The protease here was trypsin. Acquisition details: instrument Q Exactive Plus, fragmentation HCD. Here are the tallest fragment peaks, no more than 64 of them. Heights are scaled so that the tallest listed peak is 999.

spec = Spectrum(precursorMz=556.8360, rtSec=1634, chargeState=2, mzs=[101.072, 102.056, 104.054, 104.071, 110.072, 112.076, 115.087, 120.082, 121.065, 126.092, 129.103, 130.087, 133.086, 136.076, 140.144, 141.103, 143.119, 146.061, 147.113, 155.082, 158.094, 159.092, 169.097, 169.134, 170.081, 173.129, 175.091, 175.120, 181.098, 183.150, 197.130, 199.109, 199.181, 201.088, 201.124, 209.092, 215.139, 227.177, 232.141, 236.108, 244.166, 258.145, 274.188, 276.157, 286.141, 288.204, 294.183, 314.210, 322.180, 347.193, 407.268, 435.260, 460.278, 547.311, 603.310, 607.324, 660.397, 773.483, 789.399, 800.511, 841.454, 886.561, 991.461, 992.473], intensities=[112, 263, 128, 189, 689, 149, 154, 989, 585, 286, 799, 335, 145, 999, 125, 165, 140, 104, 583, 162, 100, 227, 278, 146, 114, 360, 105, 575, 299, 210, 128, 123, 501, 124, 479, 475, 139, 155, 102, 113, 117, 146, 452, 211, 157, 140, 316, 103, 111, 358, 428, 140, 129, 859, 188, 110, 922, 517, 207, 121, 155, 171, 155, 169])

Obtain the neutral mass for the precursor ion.
From (m/z − 1.00728) × 2 we get 1111.657 Da.

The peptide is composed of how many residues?
The peptide is 10 residues long.

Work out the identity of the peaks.
y1 +K at 147.11; y2 +E at 276.16; y3 +A at 347.19; y4 +I at 460.28; y5 +S at 547.31; y6 +I at 660.40; y7 +I at 773.48; y8 +I at 886.56; y1-H2O at 129.10; y1-NH3 at 130.09; y2-H2O at 258.15; b2-H2O at 209.09; b3-H2O at 322.18; b4-H2O at 435.26; a1 at 102.06; a2 at 199.11; int. IIS at 314.21

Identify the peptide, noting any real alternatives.
EPIIISIAEK
Assignment confidence: 99%
Competing matches: none in contention